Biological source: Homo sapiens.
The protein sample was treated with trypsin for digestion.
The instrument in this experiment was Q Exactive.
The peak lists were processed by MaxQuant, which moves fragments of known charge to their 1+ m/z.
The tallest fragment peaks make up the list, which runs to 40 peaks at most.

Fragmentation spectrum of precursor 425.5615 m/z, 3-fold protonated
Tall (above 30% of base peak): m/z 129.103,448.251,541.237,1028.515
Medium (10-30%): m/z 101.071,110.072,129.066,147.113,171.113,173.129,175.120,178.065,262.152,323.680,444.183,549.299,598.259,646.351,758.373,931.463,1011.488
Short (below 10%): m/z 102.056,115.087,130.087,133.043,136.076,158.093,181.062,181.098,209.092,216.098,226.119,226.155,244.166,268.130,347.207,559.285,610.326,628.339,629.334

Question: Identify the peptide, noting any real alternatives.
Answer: TNKPSTPTTATR (99%)

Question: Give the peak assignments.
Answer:
158.093: y1-NH3+
175.120: y1+
216.098: b2+
323.680: y6++
347.207: y3+
448.251: y4+
549.299: y5+
628.339: y6-H2O+
629.334: b6+
646.351: y6+

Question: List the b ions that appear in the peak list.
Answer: b2 and b6.

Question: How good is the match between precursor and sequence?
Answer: Calculated m/z: 425.5615; error: 0.0 ppm.